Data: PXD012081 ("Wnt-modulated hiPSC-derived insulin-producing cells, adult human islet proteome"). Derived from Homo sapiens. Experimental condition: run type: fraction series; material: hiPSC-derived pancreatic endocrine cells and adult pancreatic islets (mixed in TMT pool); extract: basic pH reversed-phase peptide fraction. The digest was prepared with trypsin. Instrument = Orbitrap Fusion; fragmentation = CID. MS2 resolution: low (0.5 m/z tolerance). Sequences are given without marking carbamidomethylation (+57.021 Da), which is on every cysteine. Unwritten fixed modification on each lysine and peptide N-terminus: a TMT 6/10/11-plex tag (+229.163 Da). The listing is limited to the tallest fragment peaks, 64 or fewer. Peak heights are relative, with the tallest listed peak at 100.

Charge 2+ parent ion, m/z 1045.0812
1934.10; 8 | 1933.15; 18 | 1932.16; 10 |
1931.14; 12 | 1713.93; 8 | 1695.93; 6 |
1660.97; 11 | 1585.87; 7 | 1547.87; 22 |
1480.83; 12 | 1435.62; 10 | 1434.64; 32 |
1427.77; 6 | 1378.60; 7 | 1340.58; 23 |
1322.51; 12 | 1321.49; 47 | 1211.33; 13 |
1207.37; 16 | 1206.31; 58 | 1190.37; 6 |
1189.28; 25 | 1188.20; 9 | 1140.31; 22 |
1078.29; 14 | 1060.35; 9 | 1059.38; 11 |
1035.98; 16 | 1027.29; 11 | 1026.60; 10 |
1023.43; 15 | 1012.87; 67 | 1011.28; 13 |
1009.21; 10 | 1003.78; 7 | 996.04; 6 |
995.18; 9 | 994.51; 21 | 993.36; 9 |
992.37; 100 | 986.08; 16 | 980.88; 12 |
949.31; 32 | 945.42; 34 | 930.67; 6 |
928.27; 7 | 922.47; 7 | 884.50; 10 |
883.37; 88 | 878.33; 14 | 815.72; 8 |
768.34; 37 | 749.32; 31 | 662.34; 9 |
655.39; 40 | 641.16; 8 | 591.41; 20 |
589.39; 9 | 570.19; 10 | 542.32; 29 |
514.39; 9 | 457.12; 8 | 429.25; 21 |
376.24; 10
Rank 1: AQLLLDQEAESASQK
Confidence: secure, 99%
Next best: none
Theoretical neutral mass: 2088.1468 Da; Share of listed intensity explained: 58%; Bonds covered: 13 of 14; From protein: Rho GTPase-activating protein 29 (ARHGAP29, Q52LW3); Taxon: Homo sapiens; Precursor neutral mass: 2088.148 Da
Fragment annotation:
1934.10; 8 unknown | 1933.15; 18 unknown | 1932.16; 10 unknown |
1931.14; 12 unknown | 1713.93; 8 b_14 | 1695.93; 6 b_14-H2O |
1660.97; 11 y_13 | 1585.87; 7 b_13 | 1547.87; 22 y_12 |
1480.83; 12 unknown | 1435.62; 10 y_11 isotope | 1434.64; 32 y_11 |
1427.77; 6 b_11 | 1378.60; 7 unknown | 1340.58; 23 b_10 |
1322.51; 12 unknown | 1321.49; 47 y_10 | 1211.33; 13 b_9 |
1207.37; 16 y_9 isotope | 1206.31; 58 y_9 | 1190.37; 6 unknown |
1189.28; 25 unknown | 1188.20; 9 unknown | 1140.31; 22 b_8 |
1078.29; 14 y_8 | 1060.35; 9 unknown | 1059.38; 11 unknown |
1035.98; 16 parent-H2O++ | 1027.29; 11 unknown | 1026.60; 10 unknown |
1023.43; 15 unknown | 1012.87; 67 unknown | 1011.28; 13 b_7 |
1009.21; 10 unknown | 1003.78; 7 unknown | 996.04; 6 unknown |
995.18; 9 unknown | 994.51; 21 b_7-NH3 | 993.36; 9 unknown |
992.37; 100 unknown | 986.08; 16 unknown | 980.88; 12 unknown |
949.31; 32 y_7 | 945.42; 34 unknown | 930.67; 6 unknown |
928.27; 7 unknown | 922.47; 7 unknown | 884.50; 10 b_6 isotope |
883.37; 88 b_6 | 878.33; 14 y_6 | 815.72; 8 unknown |
768.34; 37 b_5 | 749.32; 31 y_5 | 662.34; 9 y_4 |
655.39; 40 b_4 | 641.16; 8 unknown | 591.41; 20 y_3 |
589.39; 9 unknown | 570.19; 10 unknown | 542.32; 29 b_3 |
514.39; 9 a_3 | 457.12; 8 unknown | 429.25; 21 b_2 |
376.24; 10 y_1